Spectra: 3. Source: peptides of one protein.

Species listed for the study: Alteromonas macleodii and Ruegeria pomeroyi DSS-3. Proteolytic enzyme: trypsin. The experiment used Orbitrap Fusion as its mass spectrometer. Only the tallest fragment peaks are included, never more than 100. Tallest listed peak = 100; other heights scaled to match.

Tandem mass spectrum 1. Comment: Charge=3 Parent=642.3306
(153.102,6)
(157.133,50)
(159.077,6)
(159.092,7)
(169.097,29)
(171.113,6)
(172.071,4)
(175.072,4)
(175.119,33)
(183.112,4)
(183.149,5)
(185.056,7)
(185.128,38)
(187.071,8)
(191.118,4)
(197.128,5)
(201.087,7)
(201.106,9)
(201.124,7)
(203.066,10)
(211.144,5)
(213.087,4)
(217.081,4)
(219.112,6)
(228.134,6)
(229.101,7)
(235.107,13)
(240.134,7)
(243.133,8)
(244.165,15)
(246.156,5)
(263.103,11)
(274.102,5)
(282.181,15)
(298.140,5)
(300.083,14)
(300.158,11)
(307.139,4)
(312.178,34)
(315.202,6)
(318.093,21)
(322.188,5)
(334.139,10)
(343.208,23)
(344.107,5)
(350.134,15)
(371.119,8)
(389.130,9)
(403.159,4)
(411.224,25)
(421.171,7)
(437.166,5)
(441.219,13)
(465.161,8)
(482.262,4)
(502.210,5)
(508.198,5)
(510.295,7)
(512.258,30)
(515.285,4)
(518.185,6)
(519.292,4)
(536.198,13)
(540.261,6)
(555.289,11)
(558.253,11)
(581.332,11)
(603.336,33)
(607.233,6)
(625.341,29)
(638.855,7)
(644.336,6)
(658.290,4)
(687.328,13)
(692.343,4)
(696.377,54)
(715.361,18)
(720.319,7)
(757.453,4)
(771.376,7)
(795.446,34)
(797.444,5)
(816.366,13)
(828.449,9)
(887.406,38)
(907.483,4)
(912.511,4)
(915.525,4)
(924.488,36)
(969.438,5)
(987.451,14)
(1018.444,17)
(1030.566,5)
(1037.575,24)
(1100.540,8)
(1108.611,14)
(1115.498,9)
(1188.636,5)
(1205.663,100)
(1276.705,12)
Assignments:
- y1+ +R, 175.119
- y2+ +H, 312.178
- y3+ +E, 441.219
- y4+ +A, 512.258
- y5+ +L, 625.341
- y6+ +A, 696.377
- y7+ +V, 795.446
- y8+ +E, 924.488
- y9+ +L, 1037.575
- y9++, 519.292
- y10+ +A, 1108.611
- y11+ +P, 1205.663
- y11++, 603.336
- y12+ +A, 1276.705
- y12++, 638.855
- b2+ +IA, 185.128
- b3+ +D, 300.158
- b5+ +SD, 502.210
- b7+ +FA, 720.319
- y11-NH3+, 1188.636
- a2+, 157.133
- internal AD-CO, 159.077
- internal AP, 169.097
- internal VA, 171.113
- internal DS-CO, 175.072
- internal DS-H2O, 185.056
- internal AD, 187.071
- internal FA-CO, 191.118
- internal AE, 201.087
- internal DS, 203.066
- internal FA, 219.112
- internal DF-CO, 235.107
- internal APA, 240.134
- internal LE, 243.133
- internal DF, 263.103
- internal ADS, 274.102
- internal PAL, 282.181
- internal DSD-H2O, 300.083
- internal DSD, 318.093
- internal DFA, 334.139
- internal SDF, 350.134
- internal ADSD, 389.130
- internal PALE, 411.224
- internal SDFA, 421.171
- internal DSDF, 465.161
- internal PALEV, 510.295
- internal PALEVA, 581.332
Candidate: IADSDFAPALEVALAEHR, 0.99

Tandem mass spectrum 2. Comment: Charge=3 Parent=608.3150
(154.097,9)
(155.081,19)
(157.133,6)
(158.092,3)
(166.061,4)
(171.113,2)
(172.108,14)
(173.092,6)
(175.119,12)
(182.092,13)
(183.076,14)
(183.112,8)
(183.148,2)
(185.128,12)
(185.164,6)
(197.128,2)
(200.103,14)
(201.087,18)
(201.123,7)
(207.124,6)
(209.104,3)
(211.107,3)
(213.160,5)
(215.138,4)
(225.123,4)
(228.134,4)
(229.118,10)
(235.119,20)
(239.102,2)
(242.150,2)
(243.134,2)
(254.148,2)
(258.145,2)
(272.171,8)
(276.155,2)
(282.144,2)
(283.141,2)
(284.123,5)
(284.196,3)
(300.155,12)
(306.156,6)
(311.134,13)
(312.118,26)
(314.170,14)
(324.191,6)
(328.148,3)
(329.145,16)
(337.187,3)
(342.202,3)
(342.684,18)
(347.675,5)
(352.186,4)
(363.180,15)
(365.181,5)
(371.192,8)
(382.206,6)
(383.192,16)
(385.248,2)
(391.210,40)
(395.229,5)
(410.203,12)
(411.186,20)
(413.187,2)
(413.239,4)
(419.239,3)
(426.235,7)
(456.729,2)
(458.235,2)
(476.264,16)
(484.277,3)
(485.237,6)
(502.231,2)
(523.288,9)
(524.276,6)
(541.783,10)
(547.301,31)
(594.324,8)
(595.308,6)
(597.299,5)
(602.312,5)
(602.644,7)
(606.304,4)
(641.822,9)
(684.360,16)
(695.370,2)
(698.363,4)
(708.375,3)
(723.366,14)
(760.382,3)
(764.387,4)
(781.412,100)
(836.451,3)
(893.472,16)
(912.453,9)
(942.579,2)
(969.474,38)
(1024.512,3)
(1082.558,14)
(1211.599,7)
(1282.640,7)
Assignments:
- y1+ +R, 175.119
- y2+ +M, 306.156
- y3+ +G, 363.180
- y3++, 182.092
- y4+ +I, 476.264
- y5+ +A, 547.301
- y6+ +H, 684.360
- y6++, 342.684
- y7+ +P, 781.412
- y7++, 391.210
- y8+ +M, 912.453
- y8++, 456.729
- y9+ +G, 969.474
- y9++, 485.237
- y10+ +L, 1082.558
- y10++, 541.783
- y11+ +E, 1211.599
- y11++, 606.304
- y12+ +A, 1282.640
- y12++, 641.822
- y13++ +L, 698.363
- b2+ +QA, 200.103
- b3+ +E, 329.145
- y1-NH3+, 158.092
- y7-NH3+, 764.387
- y11-H2O++, 597.299
- b2-NH3+, 183.076
- b3-H2O+, 311.134
- b3-NH3+, 312.118
- b4-H2O+, 410.203
- b4-NH3+, 411.186
- b5-H2O+, 523.288
- b5-NH3+, 524.276
- b6-H2O+, 594.324
- b6-NH3+, 595.308
- b7-H2O+, 723.366
- b8-H2O+, 836.451
- b9-H2O+, 893.472
- b10-H2O+, 1024.512
- a2+, 172.108
- precursor-H2O+++, 602.312
- precursor-NH3+++, 602.644
- internal LA-CO, 157.133
- internal LG, 171.113
- internal AE-CO, 173.092
- internal LA, 185.128
- internal VL-CO, 185.164
- internal AE, 201.087
- internal EV-CO, 201.123
- internal PH-CO, 207.124
- internal HA, 209.104
- internal EV-H2O, 211.107
- internal VL, 213.160
- internal EL-CO, 215.138
- internal EL-H2O, 225.123
- internal EV, 229.118
- internal PH, 235.119
- internal AIG, 242.150
- internal EL, 243.134
- internal AEV-H2O, 282.144
- internal VLA, 284.196
- internal AEV, 300.155
- internal LAE, 314.170
- internal EVL-H2O, 324.191
- internal EVL, 342.202
- internal AELG, 371.192
- internal AEVL, 413.239
- internal PHAI, 419.239
Candidate: QAEVLAELGMPHAIGMR, 0.99

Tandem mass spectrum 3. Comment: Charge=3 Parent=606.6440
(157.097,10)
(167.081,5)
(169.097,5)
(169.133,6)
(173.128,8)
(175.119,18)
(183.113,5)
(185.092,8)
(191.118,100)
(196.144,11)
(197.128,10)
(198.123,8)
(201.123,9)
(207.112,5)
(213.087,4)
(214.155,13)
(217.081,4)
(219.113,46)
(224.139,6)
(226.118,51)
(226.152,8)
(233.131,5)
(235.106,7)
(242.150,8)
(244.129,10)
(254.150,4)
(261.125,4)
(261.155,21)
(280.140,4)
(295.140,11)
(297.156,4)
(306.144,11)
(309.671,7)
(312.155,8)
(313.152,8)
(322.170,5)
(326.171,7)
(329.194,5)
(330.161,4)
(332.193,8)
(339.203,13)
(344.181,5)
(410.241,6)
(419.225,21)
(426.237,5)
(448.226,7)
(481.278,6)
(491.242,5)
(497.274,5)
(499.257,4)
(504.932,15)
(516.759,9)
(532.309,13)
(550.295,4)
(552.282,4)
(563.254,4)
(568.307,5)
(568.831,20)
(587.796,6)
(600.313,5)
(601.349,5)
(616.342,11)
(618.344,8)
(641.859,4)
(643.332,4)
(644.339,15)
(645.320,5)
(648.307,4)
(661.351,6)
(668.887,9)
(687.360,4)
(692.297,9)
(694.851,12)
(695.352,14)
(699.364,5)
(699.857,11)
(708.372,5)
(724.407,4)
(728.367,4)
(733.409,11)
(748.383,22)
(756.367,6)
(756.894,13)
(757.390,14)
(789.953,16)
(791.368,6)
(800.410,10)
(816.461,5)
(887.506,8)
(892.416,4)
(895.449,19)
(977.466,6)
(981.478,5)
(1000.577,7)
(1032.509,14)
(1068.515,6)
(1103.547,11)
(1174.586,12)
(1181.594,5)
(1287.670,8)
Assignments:
- y2+ +NK, 261.155
- y3+ +A, 332.193
- y4+ +S, 419.225
- y5+ +I, 532.309
- y6+ +E, 661.351
- y7+ +S, 748.383
- y8+ +F, 895.449
- y8++, 448.226
- y9+ +H, 1032.509
- y9++, 516.759
- y10+ +A, 1103.547
- y10++, 552.282
- y11+ +A, 1174.586
- y11++, 587.796
- y12+ +L, 1287.670
- y13++ +Q, 708.372
- y14++ +P, 756.894
- y14+++, 504.932
- y15++ +S, 800.410
- b2+ +AF, 219.113
- b3+ +S, 306.144
- b6+ +PQL, 644.339
- y2-NH3+, 244.129
- y13-H2O++, 699.364
- y13-NH3++, 699.857
- a2+, 191.118
- a6+, 616.342
- internal SP-CO, 157.097
- internal SP-H2O, 167.081
- internal IS-CO, 173.128
- internal IS-H2O, 183.113
- internal SP, 185.092
- internal PQ-CO, 198.123
- internal IS, 201.123
- internal FS-CO, 207.112
- internal QL-CO, 214.155
- internal SE, 217.081
- internal PQ, 226.118
- internal FS, 235.106
- internal QL, 242.150
- internal AAH, 280.140
- internal SPQ-H2O, 295.140
- internal SPQ, 313.152
- internal PQL, 339.203
- internal PQLA, 410.241
- internal SPQL, 426.237
- internal PQLAA, 481.278
- y14++ M+1, 757.390
Candidate: AFSPQLAAHFSEISANK, 0.99

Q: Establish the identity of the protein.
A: Peptidyl-dipeptidase, putative (SPO0414, Q5LWC8, Ruegeria pomeroyi).

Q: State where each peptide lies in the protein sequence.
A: IADSDFAPALEVALAEHR (21-38), AFSPQLAAHFSEISANK (92-108), QAEVLAELGMPHAIGMR (565-581).

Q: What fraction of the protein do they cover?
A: Coverage = 52/671 residues = 8%.